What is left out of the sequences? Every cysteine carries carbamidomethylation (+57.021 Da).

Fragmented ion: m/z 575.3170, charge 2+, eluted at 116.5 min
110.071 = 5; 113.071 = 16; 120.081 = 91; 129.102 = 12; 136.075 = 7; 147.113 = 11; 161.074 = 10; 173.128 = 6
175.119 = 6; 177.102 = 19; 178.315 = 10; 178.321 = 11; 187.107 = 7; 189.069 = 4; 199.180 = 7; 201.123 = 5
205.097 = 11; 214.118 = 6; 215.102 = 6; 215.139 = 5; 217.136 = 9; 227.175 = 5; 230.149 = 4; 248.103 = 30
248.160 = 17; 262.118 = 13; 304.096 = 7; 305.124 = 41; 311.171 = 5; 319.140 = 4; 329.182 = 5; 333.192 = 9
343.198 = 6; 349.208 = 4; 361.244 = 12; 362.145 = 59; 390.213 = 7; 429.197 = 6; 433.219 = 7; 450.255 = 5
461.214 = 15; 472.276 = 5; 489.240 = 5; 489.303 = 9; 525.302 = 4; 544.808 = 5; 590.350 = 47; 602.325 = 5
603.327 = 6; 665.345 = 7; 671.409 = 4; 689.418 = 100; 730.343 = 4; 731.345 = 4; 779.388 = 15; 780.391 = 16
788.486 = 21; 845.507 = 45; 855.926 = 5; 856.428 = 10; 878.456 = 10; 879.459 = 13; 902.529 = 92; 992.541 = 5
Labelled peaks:
y1	147.113
y2	248.160
y3	361.244
y4	489.303
y5	590.350
y6	689.418
y7	788.486
y8	845.507
y9	902.529
y10 2+	525.302
b2	248.103
b3	305.124
b4	362.145
b5	461.214
y1-H2O	129.102
y2-H2O	230.149
y4-NH3	472.276
y6-H2O	671.409
a5	433.219
internal-VT-CO	173.128
internal-FG-CO	177.102
internal-VT	201.123
internal-FG	205.097
internal-GGV	214.118
internal-LT	215.139
internal-FGG	262.118
internal-VTQ-H2O	311.171
internal-VTQ	329.182
internal-TQL	343.198
immonium F	120.081
Matches:
* [Carbamyl]-GFGGVVTQLTK, probability 0.90
Modifications: carbamylation on the N-terminus; Mass error: +0.4 ppm; Matched intensity: 73%; Bond coverage: 10 of 10; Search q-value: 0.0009; Measured neutral mass: 1148.619 Da

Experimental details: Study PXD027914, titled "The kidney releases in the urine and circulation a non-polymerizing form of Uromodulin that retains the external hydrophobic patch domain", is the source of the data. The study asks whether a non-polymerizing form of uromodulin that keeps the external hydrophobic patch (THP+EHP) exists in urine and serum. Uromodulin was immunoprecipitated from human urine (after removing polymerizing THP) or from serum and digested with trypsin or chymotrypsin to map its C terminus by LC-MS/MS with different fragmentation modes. Experimental condition: organism: Homo sapiens; method: Orbitrap Fusion Lumos, trypsin digest, EThcD. The digesting enzyme was trypsin. The peptide ions were fragmented by HCD.